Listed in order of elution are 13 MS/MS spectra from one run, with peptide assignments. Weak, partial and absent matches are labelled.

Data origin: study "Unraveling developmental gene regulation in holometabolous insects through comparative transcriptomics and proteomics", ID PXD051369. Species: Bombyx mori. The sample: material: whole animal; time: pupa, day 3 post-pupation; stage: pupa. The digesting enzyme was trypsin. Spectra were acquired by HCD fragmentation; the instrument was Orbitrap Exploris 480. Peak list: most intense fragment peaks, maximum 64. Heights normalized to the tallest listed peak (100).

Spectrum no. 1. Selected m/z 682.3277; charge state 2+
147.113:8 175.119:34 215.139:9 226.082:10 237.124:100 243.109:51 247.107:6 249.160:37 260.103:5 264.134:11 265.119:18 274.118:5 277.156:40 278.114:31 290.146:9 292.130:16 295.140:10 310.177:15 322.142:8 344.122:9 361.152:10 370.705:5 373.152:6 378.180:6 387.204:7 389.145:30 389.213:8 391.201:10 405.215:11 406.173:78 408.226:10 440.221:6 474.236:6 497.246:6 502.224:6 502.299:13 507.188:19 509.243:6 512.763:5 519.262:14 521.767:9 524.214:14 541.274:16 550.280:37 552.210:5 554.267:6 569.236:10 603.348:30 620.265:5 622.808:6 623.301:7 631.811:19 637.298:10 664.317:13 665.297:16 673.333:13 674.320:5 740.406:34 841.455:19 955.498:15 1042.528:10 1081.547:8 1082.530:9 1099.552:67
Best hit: TYGSNTHTLVDR [fairly high]
Labelled peaks:
175.119  y1
215.139  internal-TL
237.124  a2
247.107  b2-H2O
265.119  b2
290.146  y2
322.142  b3
370.705  y6++
389.213  y3
502.299  y4
512.763  y9-H2O++
521.767  y9++
541.274  y10-H2O++
550.280  y10++
603.348  y5
622.808  y11-H2O++
623.301  y11-NH3++
631.811  y11++
673.333  p-H2O++
740.406  y6
841.455  y7
955.498  y8
1042.528  y9
1081.547  y10-H2O
1082.530  y10-NH3
1099.552  y10

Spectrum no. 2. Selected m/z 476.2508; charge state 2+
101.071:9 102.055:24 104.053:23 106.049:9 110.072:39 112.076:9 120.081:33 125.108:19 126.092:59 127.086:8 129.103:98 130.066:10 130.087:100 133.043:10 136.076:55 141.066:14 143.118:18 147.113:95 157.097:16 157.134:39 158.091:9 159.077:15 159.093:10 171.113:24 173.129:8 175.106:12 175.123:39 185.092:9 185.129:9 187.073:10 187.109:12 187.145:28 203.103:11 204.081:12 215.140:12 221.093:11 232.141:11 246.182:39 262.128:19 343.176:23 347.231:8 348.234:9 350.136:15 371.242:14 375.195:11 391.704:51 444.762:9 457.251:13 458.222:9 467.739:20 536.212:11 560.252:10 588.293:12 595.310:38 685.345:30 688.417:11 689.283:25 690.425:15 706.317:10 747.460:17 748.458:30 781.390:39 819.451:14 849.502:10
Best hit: [Acetyl]-KWGYEVK [fairly high]
Labelled peaks:
102.055  immonium E
129.103  y1-H2O
130.087  y1-NH3
136.076  immonium Y
143.118  a1
147.113  y1
159.093  immonium W
171.113  b1
246.182  y2
350.136  internal-GYE
467.739  p-NH3++
536.212  internal-WGYE
560.252  b4-NH3
595.310  y5
706.317  b5
781.390  y6

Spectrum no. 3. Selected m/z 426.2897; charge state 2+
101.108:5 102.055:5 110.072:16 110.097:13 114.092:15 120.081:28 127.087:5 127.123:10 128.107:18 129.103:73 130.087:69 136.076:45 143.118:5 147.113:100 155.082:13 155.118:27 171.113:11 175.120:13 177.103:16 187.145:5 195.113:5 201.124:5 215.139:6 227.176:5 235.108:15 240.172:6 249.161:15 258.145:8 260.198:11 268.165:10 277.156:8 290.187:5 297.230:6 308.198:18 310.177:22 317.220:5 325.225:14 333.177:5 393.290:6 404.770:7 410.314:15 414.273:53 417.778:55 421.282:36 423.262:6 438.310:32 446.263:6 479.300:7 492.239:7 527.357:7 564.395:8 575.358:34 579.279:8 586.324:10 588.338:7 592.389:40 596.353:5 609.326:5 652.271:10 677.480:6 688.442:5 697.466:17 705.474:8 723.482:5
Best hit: [Delta:H(2)C(2)]-KGIIPGIK [fairly high]
Labelled peaks:
101.108  immonium K
127.087  internal-PG-CO
127.123  a1
129.103  y1-H2O
130.087  y1-NH3
143.118  internal-GI-CO
147.113  y1
155.082  internal-PG
155.118  b1
171.113  internal-GI
195.113  b2-NH3
227.176  internal-II
260.198  y2
268.165  internal-IPG
297.230  a3
308.198  b3-NH3
317.220  y3
325.225  b3
410.314  a4
414.273  y4
417.778  p-NH3++
421.282  b4-NH3
438.310  b4
527.357  y5
575.358  b6-NH3
592.389  b6
688.442  b7-NH3
697.466  y7
705.474  b7

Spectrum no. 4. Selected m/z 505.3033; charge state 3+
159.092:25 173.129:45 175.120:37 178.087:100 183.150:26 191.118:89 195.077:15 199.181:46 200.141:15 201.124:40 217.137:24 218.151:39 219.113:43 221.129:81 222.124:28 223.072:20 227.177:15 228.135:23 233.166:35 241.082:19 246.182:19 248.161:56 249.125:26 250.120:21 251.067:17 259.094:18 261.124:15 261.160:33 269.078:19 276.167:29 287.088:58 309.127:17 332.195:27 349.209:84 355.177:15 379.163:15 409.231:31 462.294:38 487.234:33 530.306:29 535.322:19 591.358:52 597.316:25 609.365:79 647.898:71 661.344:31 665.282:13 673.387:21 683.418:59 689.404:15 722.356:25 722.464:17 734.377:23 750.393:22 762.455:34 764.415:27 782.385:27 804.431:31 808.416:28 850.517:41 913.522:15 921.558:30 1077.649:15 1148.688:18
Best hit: FALLRPQLEINAK at M+1 [medium]
Labelled peaks:
191.118  a2
200.141  y2-H2O
201.124  y2-NH3
218.151  y2
219.113  b2
332.195  b3
591.358  b10++
647.898  y11++
683.418  y12++

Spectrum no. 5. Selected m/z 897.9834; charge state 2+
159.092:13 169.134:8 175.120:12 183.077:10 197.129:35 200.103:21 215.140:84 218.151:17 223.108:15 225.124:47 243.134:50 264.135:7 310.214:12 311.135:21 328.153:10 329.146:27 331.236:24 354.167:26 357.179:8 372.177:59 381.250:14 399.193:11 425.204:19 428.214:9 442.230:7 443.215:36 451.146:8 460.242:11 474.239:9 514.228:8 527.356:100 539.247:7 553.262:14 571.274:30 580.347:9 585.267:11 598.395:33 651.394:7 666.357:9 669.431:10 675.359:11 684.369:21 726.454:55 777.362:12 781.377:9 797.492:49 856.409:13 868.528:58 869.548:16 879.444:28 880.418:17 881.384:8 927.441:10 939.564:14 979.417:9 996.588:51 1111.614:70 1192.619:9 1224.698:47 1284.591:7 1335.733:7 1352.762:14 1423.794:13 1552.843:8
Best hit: [Acetyl]-TVEAQLDGAAAGAAPVLAK [medium]
Labelled peaks:
169.134  internal-PV-CO
197.129  internal-PV
200.103  internal-AQ
215.140  a2
218.151  y2
225.124  b2-H2O
243.134  b2
310.214  internal-PVL
311.135  internal-EAQ-H2O
329.146  internal-EAQ
331.236  y3
354.167  b3-H2O
357.179  internal-QLD
372.177  b3
381.250  internal-APVL
425.204  b4-H2O
428.214  internal-VEAQ
442.230  internal-EAQL
443.215  b4
527.356  y5
553.262  b5-H2O
571.274  b5
598.395  y6
669.431  y7
726.454  y8
781.377  b7-H2O
797.492  y9
856.409  b8
868.528  y10
927.441  b9
939.564  y11
996.588  y12
1111.614  y13
1224.698  y14
1335.733  y15-NH3
1352.762  y15
1423.794  y16
1552.843  y17

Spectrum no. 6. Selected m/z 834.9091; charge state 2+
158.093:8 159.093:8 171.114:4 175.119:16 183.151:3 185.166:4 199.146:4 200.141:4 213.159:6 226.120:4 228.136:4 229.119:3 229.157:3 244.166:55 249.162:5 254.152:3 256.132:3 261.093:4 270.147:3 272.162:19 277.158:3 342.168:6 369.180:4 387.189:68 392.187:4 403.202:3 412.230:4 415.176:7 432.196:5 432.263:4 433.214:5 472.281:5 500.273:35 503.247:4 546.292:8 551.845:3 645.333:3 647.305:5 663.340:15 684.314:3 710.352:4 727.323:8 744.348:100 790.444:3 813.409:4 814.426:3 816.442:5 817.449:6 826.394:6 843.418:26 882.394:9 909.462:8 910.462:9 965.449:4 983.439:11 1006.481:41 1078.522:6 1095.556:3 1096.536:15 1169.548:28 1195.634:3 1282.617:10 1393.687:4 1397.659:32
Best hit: [Carbamidomethyl]-TIDLYYVPGSAPC[Carbamidomethyl]R [medium]
Labelled peaks:
158.093  y1-NH3
175.119  y1
229.119  internal-ID
244.166  a2
254.152  b2-H2O
256.132  internal-SAP
272.162  b2
369.180  b3-H2O
387.189  b3
415.176  y3-NH3
472.281  a4
500.273  b4
503.247  y4
645.333  b5-H2O
647.305  y6
663.340  b5
727.323  y7-NH3
744.348  y7
826.394  b6
843.418  y8
1006.481  y9
1169.548  y10
1282.617  y11
1397.659  y12

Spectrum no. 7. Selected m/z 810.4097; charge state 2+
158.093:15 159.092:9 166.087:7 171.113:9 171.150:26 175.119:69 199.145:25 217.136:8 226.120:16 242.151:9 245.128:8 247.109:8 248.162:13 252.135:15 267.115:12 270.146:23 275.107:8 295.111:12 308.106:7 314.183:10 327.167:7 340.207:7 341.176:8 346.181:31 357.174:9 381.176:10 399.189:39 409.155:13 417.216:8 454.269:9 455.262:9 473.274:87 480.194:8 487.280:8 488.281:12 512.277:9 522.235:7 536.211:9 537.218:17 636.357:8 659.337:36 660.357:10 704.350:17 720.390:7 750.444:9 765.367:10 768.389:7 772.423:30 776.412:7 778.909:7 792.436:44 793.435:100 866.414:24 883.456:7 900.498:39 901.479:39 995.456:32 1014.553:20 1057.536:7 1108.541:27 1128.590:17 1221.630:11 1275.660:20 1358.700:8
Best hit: [Acetyl]-LNELLETSNFQNR [fairly high]
Labelled peaks:
158.093  y1-NH3
175.119  y1
242.151  a2
252.135  b2-H2O
270.146  b2
381.176  b3-H2O
399.189  b3
512.277  b4
765.367  y6
866.414  y7
995.456  y8
1108.541  y9
1221.630  y10

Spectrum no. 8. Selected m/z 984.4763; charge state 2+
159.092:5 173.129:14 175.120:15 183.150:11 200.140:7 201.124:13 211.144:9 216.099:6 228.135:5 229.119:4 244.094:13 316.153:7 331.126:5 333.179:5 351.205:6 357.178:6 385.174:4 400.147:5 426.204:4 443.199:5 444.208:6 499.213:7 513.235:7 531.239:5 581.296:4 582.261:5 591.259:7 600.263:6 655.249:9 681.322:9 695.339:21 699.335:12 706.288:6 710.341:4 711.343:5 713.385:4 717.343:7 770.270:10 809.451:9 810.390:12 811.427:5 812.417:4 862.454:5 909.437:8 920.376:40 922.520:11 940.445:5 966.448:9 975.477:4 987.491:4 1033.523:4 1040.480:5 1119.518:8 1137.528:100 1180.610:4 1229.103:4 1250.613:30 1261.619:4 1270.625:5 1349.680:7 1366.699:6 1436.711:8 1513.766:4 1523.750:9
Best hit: SLDQSSVIPMVDGGTEGFK at M+1 [high]
Labelled peaks:
173.129  a2
183.150  internal-IP-CO
201.124  b2
211.144  internal-IP
216.099  internal-QS
229.119  internal-LD
244.094  internal-DQ
316.153  b3
331.126  internal-DQS
351.205  y3
357.178  internal-LDQ
426.204  b4-H2O
443.199  internal-PMVD
444.208  b4
513.235  b5-H2O
531.239  b5
581.296  y5
600.263  b6-H2O
695.339  y7
699.335  b7-H2O
710.341  y14-NH3++
717.343  b7
812.417  b8-H2O
909.437  y9
975.477  p-NH3++
1040.480  y10
1119.518  y11-H2O
1137.528  y11
1250.613  y12
1349.680  y13
1436.711  y14
1523.750  y15

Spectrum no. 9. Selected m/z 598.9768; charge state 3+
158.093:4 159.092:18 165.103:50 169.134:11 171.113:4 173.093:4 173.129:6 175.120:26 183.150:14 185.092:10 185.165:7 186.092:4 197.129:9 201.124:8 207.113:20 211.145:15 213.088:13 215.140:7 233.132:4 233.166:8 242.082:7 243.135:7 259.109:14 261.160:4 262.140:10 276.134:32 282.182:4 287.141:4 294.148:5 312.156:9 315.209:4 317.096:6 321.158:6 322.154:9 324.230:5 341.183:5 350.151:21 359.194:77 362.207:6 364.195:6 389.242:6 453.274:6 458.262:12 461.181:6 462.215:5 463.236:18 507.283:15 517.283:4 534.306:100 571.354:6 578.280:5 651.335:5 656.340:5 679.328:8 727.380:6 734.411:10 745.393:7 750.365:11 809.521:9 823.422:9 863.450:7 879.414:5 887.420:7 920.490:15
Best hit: LESIN[Deamidated]GFAVLATTDGSAK [medium]
Labelled peaks:
173.093  y4-NH3++
201.124  y2-NH3
215.140  a2
243.135  b2
312.156  b3-H2O
362.207  y4
517.283  y11++
578.280  y6
679.328  y7
750.365  y8
863.450  y9

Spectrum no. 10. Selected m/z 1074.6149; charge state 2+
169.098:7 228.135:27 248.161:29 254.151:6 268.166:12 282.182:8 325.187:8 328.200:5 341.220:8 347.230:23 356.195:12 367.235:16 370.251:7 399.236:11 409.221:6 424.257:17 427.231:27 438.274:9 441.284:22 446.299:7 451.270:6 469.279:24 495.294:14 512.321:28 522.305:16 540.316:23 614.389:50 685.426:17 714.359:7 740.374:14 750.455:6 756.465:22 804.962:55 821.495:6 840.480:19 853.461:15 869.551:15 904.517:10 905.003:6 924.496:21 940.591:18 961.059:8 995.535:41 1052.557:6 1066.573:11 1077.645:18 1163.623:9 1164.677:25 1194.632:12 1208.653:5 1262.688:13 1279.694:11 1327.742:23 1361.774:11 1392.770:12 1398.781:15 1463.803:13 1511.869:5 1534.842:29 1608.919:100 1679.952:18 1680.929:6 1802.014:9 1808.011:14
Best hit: GGLLGAAPLAYSHAIAAPAVVTK [high]
Labelled peaks:
169.098  internal-AP
228.135  b3
248.161  y2
268.166  internal-PAV
282.182  internal-APL
341.220  b4
347.230  y3
367.235  internal-PAVV
409.221  internal-SHAI
441.284  a6
446.299  y4
451.270  b6-H2O
469.279  b6
512.321  a7
522.305  b7-H2O
540.316  b7
614.389  y6
685.426  y7
750.455  b9
756.465  y8
804.962  y16++
821.495  b10
840.480  y17++
869.551  y9
904.517  y19++
940.591  y10
961.059  y20++
1077.645  y11
1164.677  y12
1208.653  b13
1279.694  b14
1327.742  y13
1392.770  b15
1398.781  y14
1463.803  b16
1511.869  y15
1534.842  b17
1608.919  y16
1679.952  y17
1802.014  b20
1808.011  y19

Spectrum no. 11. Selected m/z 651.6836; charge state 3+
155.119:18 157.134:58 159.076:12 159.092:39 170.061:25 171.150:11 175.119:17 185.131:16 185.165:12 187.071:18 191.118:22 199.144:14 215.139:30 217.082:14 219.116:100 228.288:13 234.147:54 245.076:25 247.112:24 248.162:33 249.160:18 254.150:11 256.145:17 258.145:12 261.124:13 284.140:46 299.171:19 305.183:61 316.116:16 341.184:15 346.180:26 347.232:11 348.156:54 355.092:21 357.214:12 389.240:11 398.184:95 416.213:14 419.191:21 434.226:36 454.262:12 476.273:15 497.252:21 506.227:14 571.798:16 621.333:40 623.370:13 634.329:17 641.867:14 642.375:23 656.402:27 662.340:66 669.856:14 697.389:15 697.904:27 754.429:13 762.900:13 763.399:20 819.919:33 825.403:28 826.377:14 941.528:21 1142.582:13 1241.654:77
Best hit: KLDKPDPNSFVPWNVVP at M+1 [high]
Labelled peaks:
159.092  immonium W
215.139  y2
357.214  b3
571.798  b10++
621.333  b11++
669.856  b12++
697.389  b6
762.900  b13++
763.399  b13++ 13C
819.919  b14++
1142.582  b10
1241.654  b11

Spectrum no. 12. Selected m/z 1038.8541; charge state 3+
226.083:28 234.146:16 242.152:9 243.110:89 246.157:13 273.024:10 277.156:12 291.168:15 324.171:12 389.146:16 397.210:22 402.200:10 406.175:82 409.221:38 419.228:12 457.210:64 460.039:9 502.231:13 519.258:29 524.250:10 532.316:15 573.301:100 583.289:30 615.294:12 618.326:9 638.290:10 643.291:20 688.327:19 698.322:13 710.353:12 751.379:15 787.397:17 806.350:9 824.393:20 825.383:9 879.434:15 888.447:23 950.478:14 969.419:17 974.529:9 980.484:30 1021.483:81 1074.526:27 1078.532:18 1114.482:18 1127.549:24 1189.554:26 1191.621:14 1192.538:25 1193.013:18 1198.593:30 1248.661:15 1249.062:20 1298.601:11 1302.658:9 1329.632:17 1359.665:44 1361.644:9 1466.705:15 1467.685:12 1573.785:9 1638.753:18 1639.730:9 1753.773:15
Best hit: GAGHSLDIQAQLGYETIGLDWTVDPTEAR at M+1 [fairly high]
Labelled peaks:
246.157  y2
502.231  internal-DWTV
573.301  y5
638.290  b7
688.327  y6
751.379  b8
787.397  y7
879.434  b9
888.447  y8
950.478  b10
1074.526  y9
1078.532  b11
1189.554  y10
1191.621  b12
1359.665  y12
1361.644  b26-NH3++
1573.785  y14

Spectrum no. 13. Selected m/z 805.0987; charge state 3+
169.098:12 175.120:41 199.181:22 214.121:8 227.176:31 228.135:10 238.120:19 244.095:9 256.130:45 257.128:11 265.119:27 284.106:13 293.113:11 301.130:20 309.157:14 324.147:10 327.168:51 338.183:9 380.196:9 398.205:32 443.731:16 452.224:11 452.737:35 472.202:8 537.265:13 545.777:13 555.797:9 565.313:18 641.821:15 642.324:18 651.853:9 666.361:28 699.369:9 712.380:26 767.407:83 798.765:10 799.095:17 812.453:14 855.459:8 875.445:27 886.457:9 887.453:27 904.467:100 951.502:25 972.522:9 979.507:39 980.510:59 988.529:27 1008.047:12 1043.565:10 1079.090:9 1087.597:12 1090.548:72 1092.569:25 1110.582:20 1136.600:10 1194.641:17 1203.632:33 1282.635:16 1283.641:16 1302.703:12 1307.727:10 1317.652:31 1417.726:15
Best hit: LNAALKEQ[Deamidated]IDLIWHTTNLYR [low]; else LN[Deamidated]AALKEQIDLIWHTTNLYR [very low]; else LNAALKEQIDLIWHTTNLYR at M+1 [very low]
Deamidation and a 13C precursor both add about 1 Da.
Labelled peaks, taking the likeliest candidate:
175.120  y1
228.135  b2
257.128  internal-NAA
338.183  y2
443.731  y7-H2O++
452.737  y7++
537.265  y8-NH3++
545.777  y8++
565.313  y4
666.361  y5
767.407  y6
799.095  p-H2O+++
886.457  y7-H2O
904.467  y7
1090.548  y8
1203.632  y9